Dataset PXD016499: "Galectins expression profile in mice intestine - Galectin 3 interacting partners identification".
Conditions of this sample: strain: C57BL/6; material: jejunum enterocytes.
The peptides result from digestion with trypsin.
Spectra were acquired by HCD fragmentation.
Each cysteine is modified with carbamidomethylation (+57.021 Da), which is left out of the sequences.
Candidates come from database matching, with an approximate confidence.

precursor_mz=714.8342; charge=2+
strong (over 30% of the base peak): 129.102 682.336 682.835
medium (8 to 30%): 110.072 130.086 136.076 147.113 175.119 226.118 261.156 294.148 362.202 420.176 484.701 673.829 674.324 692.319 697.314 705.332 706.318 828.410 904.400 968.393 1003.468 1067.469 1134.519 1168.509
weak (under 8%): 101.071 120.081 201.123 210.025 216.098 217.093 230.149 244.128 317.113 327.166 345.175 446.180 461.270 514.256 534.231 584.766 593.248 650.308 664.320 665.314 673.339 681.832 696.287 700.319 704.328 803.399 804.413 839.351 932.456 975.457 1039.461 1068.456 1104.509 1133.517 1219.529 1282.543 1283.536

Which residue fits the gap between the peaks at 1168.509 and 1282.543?
The gap comes to 114.034. The residue that fits is asparagine (N), residue mass 114.043.

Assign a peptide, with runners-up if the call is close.
RCEFVM(+15.99)EVTNK (0.99)

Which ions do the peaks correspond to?
682.835: parent-CH4SO^2, 129.102: y1-H2O, 147.113: y1, 692.319: b5, 261.156: y2, 706.318: parent-NH3^2, 968.393: b7, 362.202: y3, 130.086: y1-NH3, 904.400: b7-CH4SO, 1067.469: b8, 1168.509: b9, 484.701: b7^2, 1003.468: b8-CH4SO, 420.176: b6^2, 664.320: a5, 461.270: y4, 839.351: b6, 244.128: y2-NH3, 1104.509: b9-CH4SO, 345.175: y3-NH3, 1283.536: b10 13C, 1039.461: a8, 120.081: F immonium, 534.231: b8^2, 593.248: b4, 1282.543: b10, 446.180: b3

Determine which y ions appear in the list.
y1, y2, y3 and y4.

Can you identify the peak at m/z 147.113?
The annotation at m/z 147.113 is y1, which stands for the last residue (K), charge 1+.

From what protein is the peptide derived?
UTP--glucose-1-phosphate uridylyltransferase (Ugp2, Q91ZJ5), residues 275 to 285.

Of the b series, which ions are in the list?
b3, b4, b5, b6, b7, b8, b9 and b10.